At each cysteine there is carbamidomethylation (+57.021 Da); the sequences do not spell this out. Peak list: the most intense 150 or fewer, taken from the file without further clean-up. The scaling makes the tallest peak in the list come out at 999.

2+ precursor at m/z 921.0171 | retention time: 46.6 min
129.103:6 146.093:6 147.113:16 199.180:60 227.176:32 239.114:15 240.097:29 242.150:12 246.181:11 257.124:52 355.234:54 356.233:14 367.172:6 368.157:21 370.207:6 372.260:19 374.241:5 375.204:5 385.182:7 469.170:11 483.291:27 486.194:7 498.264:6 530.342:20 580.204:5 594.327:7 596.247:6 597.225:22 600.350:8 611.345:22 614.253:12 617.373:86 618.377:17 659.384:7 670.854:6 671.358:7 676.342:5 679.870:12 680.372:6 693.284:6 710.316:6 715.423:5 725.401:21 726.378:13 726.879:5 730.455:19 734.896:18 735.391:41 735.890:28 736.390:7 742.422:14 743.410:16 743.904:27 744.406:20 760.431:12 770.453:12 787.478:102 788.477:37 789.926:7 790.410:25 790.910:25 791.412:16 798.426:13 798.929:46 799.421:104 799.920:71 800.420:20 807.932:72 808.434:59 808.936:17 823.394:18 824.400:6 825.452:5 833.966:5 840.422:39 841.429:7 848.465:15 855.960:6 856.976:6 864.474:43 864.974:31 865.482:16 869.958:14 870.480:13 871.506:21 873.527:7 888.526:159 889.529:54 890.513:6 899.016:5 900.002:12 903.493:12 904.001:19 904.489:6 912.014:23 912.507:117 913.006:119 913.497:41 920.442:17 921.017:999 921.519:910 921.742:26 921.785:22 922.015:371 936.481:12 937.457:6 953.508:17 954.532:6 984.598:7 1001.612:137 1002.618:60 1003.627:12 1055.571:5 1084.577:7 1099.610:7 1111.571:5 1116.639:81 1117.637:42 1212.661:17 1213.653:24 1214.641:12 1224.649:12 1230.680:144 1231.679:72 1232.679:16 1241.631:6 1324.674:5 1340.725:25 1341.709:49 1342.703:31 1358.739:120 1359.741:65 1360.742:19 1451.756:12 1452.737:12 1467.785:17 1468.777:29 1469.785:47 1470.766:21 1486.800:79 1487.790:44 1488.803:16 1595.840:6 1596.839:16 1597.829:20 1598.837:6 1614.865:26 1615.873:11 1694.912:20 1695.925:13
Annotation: 147.11 y1; 246.18 y2; 374.24 y3; 530.34 y4; 617.37 y5; 730.46 y6; 787.48 y7; 888.53 y8; 1001.61 y9; 1116.64 y10; 1230.68 y11; 1358.74 y12; 679.87 y12 2+; 1486.80 y13; 743.90 y13 2+; 1614.87 y14; 807.93 y14 2+; 864.47 y15 2+; 227.18 b2; 355.23 b3; 483.29 b4; 611.35 b5; 725.40 b6; 840.42 b7; 953.51 b8; 1111.57 b10; 1224.65 b11; 1467.79 b13; 1595.84 b14; 798.43 b14 2+; 1694.91 b15; 129.10 y1-H2O; 600.35 y5-NH3; 770.45 y7-NH3; 871.51 y8-NH3; 1099.61 y10-NH3; 1212.66 y11-H2O; 1213.65 y11-NH3; 1340.73 y12-H2O; 1341.71 y12-NH3; 671.36 y12-NH3 2+; 1468.78 y13-H2O; 1469.79 y13-NH3; 734.90 y13-H2O 2+; 735.39 y13-NH3 2+; 1596.84 y14-H2O; 1597.83 y14-NH3; 798.93 y14-H2O 2+; 799.42 y14-NH3 2+; 855.96 y15-NH3 2+; 594.33 b5-NH3; 823.39 b7-NH3; 936.48 b8-NH3; 789.93 b14-NH3 2+; 199.18 a2; 912.01 precursor-H2O 2+; 912.51 precursor-NH3 2+; 921.02 precursor 2+; 242.15 internal LQ; 257.12 internal QQ; 370.21 internal LQQ; 385.18 internal QQQ; 486.19 internal QQND; 498.26 internal LQQQ; 618.38 y5 isotope; 680.37 y12 2+ isotope; 735.89 y13-NH3 2+ isotope; 736.39 y13-NH3 2+ 2nd isotope; 744.41 y13 2+ isotope; 788.48 y7 isotope; 799.92 y14-NH3 2+ isotope; 800.42 y14-NH3 2+ 2nd isotope; 808.43 y14 2+ isotope; 808.94 y14 2+ 2nd isotope; 824.40 b7-NH3 isotope; 841.43 b7 isotope; 864.97 y15 2+ isotope; 865.48 y15 2+ 2nd isotope; 889.53 y8 isotope; 913.01 precursor-NH3 2+ isotope; 921.52 precursor 2+ isotope; 922.02 precursor 2+ 2nd isotope; 1002.62 y9 isotope; 1003.63 y9 2nd isotope; 1117.64 y10 isotope; 1231.68 y11 isotope; 1232.68 y11 2nd isotope; 1342.70 y12-NH3 isotope; 1359.74 y12 isotope; 1360.74 y12 2nd isotope; 1598.84 y14-NH3 isotope; 1615.87 y14 isotope; 1695.93 b15 isotope
Match: LLQQQNDITGLSRQVK
Probability correct: 99%
Modified residues: none
Chemical formula: C78H137N25O26
Mass error: +1.6 ppm
Explained intensity: 88%
Bonds covered: 15 of 15
Protein match: E3 ubiquitin-protein ligase TRIM33 (TRIM33, Q9UPN9)
Taxon: Homo sapiens
Residues the ladder does not order: none

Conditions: Sample organism: Homo sapiens. Conditions of this sample: strain: U2OS; treatment: untreated; time: 0 h; extract: His10-SUMO-2 conjugate purification (denaturing). Protein cleavage by trypsin. Ion dissociation was performed by HCD.